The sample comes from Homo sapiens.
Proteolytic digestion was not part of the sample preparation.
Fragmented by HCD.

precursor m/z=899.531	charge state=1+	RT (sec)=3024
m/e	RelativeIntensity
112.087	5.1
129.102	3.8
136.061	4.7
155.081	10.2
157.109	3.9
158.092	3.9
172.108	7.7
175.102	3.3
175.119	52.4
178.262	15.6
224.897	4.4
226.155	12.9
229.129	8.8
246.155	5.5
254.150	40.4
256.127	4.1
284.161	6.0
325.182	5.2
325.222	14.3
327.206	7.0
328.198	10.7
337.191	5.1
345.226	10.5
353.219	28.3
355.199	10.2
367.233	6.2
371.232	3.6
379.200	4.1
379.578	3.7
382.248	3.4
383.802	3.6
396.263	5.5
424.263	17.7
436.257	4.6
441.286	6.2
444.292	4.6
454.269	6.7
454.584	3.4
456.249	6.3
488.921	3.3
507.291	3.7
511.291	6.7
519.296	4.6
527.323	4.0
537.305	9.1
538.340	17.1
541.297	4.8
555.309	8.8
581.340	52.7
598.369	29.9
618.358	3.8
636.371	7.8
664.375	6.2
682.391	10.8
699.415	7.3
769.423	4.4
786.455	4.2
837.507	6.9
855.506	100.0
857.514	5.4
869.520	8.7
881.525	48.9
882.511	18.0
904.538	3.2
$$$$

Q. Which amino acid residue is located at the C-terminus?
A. R = arginine.

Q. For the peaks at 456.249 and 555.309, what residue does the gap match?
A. A gap of 99.060 fits valine (V), residue mass 99.068.

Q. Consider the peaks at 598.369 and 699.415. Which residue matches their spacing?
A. The gap comes to 101.046. The residue that fits is threonine (T), residue mass 101.048.

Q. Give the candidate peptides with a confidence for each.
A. ISTPGVVAR (secure, 99%)

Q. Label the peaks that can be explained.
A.
m/z 112.087: imm. R-NH3
m/z 157.109: y1-H2O
m/z 175.119: y1
m/z 246.155: y2
m/z 254.150: int. PGV
m/z 256.127: int. TPG
m/z 327.206: int. GVVA
m/z 345.226: y3
m/z 353.219: int. PGVV
m/z 355.199: int. TPGV
m/z 444.292: y4
m/z 456.249: b5
m/z 527.323: a6
m/z 537.305: b6-H2O
m/z 555.309: b6
m/z 581.340: y6-NH3
m/z 598.369: y6
m/z 636.371: b7-H2O
m/z 682.391: y7-NH3
m/z 699.415: y7
m/z 769.423: y8-NH3
m/z 786.455: y8
m/z 881.525: precursor-H2O
m/z 882.511: precursor-NH3

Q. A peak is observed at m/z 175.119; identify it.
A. At m/z 175.119: y1, corresponding to the last residue (R), charge 1+.